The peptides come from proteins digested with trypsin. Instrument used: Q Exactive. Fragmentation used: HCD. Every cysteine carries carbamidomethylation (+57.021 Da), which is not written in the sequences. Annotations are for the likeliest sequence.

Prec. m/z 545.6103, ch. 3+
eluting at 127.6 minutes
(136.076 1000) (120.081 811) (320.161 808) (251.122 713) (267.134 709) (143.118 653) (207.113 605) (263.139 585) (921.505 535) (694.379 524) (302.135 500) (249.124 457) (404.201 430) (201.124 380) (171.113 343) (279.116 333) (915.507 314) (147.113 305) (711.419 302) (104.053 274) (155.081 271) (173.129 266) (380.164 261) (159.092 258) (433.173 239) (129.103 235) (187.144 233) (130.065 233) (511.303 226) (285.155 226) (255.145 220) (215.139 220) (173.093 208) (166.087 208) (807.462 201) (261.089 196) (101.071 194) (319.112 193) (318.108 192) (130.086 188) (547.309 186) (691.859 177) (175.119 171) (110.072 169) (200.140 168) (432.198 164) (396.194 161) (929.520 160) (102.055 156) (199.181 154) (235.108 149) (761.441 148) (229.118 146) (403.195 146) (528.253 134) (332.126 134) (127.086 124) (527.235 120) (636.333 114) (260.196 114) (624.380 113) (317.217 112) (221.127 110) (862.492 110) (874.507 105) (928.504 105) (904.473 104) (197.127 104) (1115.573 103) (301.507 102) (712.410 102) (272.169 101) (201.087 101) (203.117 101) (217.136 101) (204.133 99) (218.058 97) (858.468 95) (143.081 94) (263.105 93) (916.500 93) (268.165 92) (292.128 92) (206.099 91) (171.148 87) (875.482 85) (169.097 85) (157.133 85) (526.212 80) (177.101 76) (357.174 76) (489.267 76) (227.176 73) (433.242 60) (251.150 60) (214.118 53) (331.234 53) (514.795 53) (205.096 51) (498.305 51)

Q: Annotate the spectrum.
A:
147.113 → y1
204.133 → y2
317.217 → y3
511.303 → y5
624.380 → y6
711.419 → y7
858.468 → y8
915.507 → y9
514.795 → y10^2+
235.108 → b2
129.103 → y1-18
130.086 → y1-17
694.379 → y7-17
691.859 → y13-18^2+
207.113 → a2
292.128 → int GFS
101.071 → Q immonium
102.055 → E immonium
110.072 → H immonium
120.081 → F immonium
136.076 → Y immonium

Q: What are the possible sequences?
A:
- AYQEDLGFSLGHLGK (high, 99%)

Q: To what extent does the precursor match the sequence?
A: theoretical_mz=545.6106; error=-0.6 ppm.